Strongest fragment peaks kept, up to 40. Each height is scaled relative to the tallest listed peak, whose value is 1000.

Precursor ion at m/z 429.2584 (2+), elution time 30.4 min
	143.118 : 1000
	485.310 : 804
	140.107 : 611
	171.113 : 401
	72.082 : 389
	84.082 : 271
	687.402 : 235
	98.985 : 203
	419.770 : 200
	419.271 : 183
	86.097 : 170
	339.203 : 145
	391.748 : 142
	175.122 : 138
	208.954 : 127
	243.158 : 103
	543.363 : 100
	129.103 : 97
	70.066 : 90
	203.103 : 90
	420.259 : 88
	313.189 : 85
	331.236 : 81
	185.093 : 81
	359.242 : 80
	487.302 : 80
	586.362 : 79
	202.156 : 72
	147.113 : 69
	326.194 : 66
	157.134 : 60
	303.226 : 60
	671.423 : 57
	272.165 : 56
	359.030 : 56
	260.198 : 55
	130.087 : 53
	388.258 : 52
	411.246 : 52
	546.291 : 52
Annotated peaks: 70.07 -> immonium P; 72.08 -> immonium V; 84.08 -> immonium K-NH3; 129.10 -> y1-H2O; 130.09 -> y1-NH3; 143.12 -> a2; 147.11 -> y1; 171.11 -> b2; 185.09 -> internal TT-H2O; 203.10 -> internal TT; 243.16 -> y4++; 272.17 -> b3; 331.24 -> y2; 339.20 -> internal PGK[Propionyl]; 388.26 -> y3; 420.26 -> p-H2O++; 485.31 -> y4; 586.36 -> y5; 687.40 -> y6
Likeliest peptide: AVTTPGK[Propionyl]K (90%)
Monoisotopic mass: 856.5018 Da; Precursor error: +0.5 ppm; Intensity explained: 61%; Backbone bonds with an ion: 6 of 7; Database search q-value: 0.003; Order not fixed by the main ion series: A1-V2

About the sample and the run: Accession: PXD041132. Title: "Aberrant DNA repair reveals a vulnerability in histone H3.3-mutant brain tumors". The sample was sourced from Homo sapiens. Sample conditions: strain: U2OS; material: cells (histone gel bands from total extract). The protease here was trypsin. MS instrument: Q Exactive HF | fragmentation: HCD.